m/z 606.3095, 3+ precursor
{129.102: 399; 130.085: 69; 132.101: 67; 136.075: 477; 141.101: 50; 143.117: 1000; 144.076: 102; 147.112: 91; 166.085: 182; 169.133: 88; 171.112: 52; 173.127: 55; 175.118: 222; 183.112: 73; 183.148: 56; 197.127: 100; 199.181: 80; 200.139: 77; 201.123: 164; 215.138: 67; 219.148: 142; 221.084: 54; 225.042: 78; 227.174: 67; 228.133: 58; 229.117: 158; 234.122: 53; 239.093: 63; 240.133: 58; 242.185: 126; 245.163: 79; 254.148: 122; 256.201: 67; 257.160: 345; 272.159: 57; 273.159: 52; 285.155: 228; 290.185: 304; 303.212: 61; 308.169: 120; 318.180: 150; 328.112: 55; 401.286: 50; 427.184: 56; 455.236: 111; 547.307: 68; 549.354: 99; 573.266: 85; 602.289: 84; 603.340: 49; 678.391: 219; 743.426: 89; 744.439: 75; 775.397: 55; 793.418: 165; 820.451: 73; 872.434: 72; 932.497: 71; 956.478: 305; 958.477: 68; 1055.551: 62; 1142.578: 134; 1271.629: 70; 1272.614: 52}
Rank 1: (+57.02)-IFVEESVYDEFVKR (0.85)
Mass error: +1.3 ppm | Intensity explained: 45% | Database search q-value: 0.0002 | Neutral mass: 1815.907 Da
Explained peaks: 143.117 [a_1], 136.075 [imm Y], 956.478 [y_7], 290.185 [a_2], 175.118 [y_1], 678.391 [y_5], 793.418 [y_6], 201.123 [int. VE-CO], 229.117 [int. VE], 318.180 [b_2], 1142.578 [y_9], 549.354 [y_4], 1271.629 [y_10], 1055.551 [y_8], 303.212 [y_2], 171.112 [b_1]

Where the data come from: Sample conditions: genotype: wild type. Digestion of the proteins employed trypsin. The method of fragmentation was HCD.